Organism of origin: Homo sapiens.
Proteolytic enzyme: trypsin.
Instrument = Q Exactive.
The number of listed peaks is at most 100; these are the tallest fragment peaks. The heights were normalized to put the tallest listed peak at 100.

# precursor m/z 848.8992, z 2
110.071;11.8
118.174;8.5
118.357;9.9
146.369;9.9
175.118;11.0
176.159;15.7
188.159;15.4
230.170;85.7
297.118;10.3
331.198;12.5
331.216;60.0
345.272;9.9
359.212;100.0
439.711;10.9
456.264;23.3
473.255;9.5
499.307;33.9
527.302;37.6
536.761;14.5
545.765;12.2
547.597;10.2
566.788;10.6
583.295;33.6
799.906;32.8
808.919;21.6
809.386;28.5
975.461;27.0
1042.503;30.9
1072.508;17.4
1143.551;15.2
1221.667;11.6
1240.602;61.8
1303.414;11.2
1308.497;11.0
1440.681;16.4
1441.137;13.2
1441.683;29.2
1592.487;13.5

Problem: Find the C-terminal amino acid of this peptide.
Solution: Arginine [R].

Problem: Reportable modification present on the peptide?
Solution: Yes. Mods: a TMT 6/10/11-plex tag on the N-terminus and phosphorylation on S6.

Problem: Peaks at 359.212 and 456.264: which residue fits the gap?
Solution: gap=97.052; residue=proline (P); residue mass=97.053

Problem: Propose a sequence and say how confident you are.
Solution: [TMT6plex]-EPAPPS[Phospho]PESHSPR (firm, 99%)

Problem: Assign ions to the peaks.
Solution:
  175.118 y(1)
  583.295 y(5)
  809.386 y(7)
  359.212 b(1)
  456.264 b(2)
  527.302 b(3)
  439.711 y(8)-H3PO4^2+
  975.461 y(9)-H3PO4
  1072.508 y(10)-H3PO4
  536.761 y(10)-H3PO4^2+
  1143.551 y(11)-H3PO4
  1240.602 b(10)-H3PO4
  331.216 a(1)
  499.307 a(3)
  799.906 prec-H3PO4^2+
  110.071 imm(H)
  230.170 intact tag

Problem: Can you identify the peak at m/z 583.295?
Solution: Ion y(5) is the peak at m/z 583.295: the last 5 residues (SHSPR), charge 1+.

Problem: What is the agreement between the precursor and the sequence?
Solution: The computed m/z is 848.8983; the error is therefore +1.1 ppm.

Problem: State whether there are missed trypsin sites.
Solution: Count: 0.